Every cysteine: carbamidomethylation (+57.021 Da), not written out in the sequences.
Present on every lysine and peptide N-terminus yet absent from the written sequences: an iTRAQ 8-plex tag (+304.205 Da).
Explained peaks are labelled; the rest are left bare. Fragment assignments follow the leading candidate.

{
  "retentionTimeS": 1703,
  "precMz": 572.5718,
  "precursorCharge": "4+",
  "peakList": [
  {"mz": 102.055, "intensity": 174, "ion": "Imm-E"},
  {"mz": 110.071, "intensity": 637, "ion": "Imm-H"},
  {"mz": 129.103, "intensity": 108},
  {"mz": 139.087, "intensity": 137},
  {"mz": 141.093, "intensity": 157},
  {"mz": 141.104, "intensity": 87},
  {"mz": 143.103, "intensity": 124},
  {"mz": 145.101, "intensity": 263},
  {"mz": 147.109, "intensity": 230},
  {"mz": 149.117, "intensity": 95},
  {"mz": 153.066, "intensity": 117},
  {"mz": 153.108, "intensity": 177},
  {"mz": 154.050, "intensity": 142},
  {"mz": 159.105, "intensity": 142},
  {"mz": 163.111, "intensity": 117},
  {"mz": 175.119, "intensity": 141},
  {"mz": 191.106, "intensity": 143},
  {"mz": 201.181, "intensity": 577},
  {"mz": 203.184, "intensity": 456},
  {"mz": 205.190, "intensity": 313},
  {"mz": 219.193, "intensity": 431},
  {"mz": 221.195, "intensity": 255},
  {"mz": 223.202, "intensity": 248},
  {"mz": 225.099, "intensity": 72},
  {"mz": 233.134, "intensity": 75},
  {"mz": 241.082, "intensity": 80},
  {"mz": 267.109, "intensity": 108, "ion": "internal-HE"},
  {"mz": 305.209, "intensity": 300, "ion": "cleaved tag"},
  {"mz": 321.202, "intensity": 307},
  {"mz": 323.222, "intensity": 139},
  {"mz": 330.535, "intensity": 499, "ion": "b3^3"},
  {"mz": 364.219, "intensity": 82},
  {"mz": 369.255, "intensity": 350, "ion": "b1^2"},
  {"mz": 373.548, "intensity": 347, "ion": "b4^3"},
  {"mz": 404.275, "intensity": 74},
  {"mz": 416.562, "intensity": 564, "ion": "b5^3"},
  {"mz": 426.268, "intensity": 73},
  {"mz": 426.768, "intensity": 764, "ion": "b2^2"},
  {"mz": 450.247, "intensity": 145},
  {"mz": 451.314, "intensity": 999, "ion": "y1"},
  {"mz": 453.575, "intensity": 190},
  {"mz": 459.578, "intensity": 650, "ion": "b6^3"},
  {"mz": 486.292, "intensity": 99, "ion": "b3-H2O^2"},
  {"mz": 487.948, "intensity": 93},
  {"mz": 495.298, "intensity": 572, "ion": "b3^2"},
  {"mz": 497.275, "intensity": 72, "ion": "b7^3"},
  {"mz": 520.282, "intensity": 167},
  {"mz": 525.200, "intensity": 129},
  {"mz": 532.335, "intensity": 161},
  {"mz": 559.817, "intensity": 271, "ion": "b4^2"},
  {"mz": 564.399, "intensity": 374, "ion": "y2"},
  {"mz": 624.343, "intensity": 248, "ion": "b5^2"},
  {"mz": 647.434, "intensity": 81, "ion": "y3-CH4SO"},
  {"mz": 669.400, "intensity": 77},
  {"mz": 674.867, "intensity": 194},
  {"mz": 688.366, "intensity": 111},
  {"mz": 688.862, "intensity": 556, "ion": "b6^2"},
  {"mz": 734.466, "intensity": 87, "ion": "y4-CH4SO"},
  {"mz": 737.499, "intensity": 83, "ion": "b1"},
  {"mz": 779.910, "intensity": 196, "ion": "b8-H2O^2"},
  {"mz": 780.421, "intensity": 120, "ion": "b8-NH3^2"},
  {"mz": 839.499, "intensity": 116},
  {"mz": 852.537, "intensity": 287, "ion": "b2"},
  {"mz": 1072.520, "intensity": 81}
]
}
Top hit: KN(+0.98)HEEEISM(+15.99)LK, probability 99%
Mods: deamidation on N2 and oxidation on M9; Monoisotopic mass: 2286.2658 Da; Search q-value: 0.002; Species: Capra hircus

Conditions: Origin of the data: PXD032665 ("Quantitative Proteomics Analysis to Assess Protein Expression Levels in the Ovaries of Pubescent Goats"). Biological source: Capra hircus. Conditions of this sample: strain: Anhui white goat; material: ovary; itraq mix: prepubertal and pubertal ovaries. Proteins were subjected to digestion with trypsin. Instrument used: Q Exactive HF.